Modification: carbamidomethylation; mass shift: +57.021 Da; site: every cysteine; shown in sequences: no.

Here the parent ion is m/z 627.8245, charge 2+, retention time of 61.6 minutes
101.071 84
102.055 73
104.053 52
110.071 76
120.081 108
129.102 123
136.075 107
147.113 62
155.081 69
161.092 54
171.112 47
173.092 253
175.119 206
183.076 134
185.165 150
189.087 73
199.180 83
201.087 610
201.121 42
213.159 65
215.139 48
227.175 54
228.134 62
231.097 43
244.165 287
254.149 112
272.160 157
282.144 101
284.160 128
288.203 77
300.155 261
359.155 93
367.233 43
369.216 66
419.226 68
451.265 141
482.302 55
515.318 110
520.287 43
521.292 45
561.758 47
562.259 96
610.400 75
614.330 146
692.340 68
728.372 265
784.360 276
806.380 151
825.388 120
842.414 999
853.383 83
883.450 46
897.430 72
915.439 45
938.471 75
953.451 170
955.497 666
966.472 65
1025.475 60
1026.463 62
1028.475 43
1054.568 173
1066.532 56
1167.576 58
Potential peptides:
- EAVINNYYIR (0.99)
PTMs: none
Formula: C57H87N15O17
Theoretical neutral mass: 1253.6404 Da
Share of listed intensity explained: 58%
Bond coverage: 8 of 9
Marked peaks:
- 102.055: a1
- 136.075: immonium Y
- 171.112: int(AV)
- 173.092: a2
- 175.119: y1
- 183.076: b2-H2O
- 185.165: int(VI-CO)
- 201.087: b2
- 213.159: int(VI)
- 228.134: int(IN)
- 272.160: a3
- 282.144: b3-H2O
- 288.203: y2
- 300.155: b3
- 451.265: y3
- 614.330: y4
- 728.372: y5
- 825.388: y6-NH3
- 842.414: y6
- 938.471: y7-NH3
- 955.497: y7
- 1054.568: y8
Probable co-eluting peptide: STLFNCLSNAK, 2+, precursor 627.81. Ions: y1 147.113, b2 189.087, y4 419.226, y6 692.340, y7 806.380, y8 953.451, y9 1066.532, y10 1167.576

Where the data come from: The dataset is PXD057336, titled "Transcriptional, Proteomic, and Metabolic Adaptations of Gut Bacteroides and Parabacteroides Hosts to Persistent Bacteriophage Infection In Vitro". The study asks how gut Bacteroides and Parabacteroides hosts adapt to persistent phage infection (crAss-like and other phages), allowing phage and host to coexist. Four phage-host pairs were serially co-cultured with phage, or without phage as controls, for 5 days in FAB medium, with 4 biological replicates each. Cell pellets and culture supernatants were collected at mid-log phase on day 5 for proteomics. The protein sample was treated with trypsin for digestion. These are HCD spectra acquired on Orbitrap Exploris 480.